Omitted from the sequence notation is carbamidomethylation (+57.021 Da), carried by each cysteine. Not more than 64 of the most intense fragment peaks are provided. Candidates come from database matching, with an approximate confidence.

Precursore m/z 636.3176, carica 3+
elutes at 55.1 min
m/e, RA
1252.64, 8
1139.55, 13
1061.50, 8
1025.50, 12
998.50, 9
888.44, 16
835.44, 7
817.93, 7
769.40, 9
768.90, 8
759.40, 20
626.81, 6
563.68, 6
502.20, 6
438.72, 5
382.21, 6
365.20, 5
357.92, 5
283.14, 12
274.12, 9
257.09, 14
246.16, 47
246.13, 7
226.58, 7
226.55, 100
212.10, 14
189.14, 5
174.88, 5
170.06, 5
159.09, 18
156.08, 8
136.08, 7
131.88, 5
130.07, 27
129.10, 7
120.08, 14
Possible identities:
#1 WSPNAVINHEGEIVDAR [99%]
Modifications: none
Elemental formula: C83H127N25O27
Precursor mass error: -1.2 ppm
Explained intensity: 40%
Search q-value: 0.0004
Protein match: methionine--tRNA ligase (FOMPIDRAFT_101352, S8F2C8)
Measured neutral mass: 1905.931 Da
Ion assignments: 159.09 = imm W; 246.13 = a2; 246.16 = y2; 274.12 = b2; 283.14 = internal PNA; 626.81 = y11++; 759.40 = y7; 768.90 = y14++; 769.40 = y14++ isotope; 888.44 = y8; 1025.50 = y9; 1139.55 = y10; 1252.64 = y11

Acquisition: The sample was sourced from Fomitopsis pinicola. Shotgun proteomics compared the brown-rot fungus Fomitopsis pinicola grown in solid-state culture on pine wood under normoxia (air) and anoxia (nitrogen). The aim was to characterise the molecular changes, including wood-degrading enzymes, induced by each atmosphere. Proteins were cut into peptides with trypsin. Measurements were performed with Orbitrap Exploris 480 as the instrument.